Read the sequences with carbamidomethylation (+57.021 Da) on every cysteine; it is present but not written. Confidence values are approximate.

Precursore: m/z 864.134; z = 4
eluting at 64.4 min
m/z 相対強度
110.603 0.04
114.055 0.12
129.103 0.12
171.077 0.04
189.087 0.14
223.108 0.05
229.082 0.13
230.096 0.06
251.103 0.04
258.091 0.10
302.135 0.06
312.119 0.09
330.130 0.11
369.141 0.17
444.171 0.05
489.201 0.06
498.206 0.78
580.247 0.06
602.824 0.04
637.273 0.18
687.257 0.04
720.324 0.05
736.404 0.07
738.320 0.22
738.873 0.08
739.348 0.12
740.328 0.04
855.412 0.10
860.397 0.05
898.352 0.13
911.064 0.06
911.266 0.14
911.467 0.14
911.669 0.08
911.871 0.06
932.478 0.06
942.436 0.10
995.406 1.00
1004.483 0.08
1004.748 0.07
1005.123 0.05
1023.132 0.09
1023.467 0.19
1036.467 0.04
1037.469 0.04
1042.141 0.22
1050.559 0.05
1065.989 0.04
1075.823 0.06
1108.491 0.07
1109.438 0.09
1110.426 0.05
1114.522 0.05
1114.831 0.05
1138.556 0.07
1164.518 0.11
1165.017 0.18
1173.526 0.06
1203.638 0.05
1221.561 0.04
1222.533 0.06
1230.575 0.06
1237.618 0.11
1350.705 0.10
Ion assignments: 580.247 is y(5), 637.273 is y(6), 738.320 is y(7), 898.352 is y(8), 995.406 is y(9), 498.206 is y(9)(2+), 1108.491 is y(10), 1023.132 is y(28)(3+), 1042.141 is y(29)(3+), 1075.823 is y(30)(3+), 114.055 is b(1), 229.082 is b(2), 330.130 is b(3), 444.171 is b(5), 687.257 is b(8), 942.436 is b(10), 1138.556 is b(12), 1237.618 is b(13), 1350.705 is b(14), 1173.526 is b(22)(2+), 489.201 is y(9)-18(2+), 312.119 is b(3)-18, 369.141 is b(4)-18, 1164.518 is b(22)-18(2+), 1165.017 is b(22)-17(2+), 1221.561 is b(23)-17(2+), 302.135 is a(3), 171.077 is ST-18 internal, 189.087 is ST internal, 230.096 is PC-28 internal, 258.091 is PC internal, 1023.467 is y(28)(3+)+i
Matches:
- [Acetyl]-ADTGGGDAVRPVVICDNKCGCTLPCTGGSTCR, probability 0.99
Chemical formula: C135H225N45O51S5; Cleavages seen: 16 of 31; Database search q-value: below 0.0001; Stretches of unproven order: G6-A8, V9-R10, P11-V12, C15-T22, G28-R32

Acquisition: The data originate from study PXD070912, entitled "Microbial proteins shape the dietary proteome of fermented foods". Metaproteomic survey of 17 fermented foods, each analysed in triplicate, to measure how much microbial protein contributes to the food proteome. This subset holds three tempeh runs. Recorded for this sample: material: tempeh; extract: SDS lysate, S-Trap tryptic peptides. Protease used: trypsin. The fragmentation method was HCD, and the measurements were made on Orbitrap Exploris 480.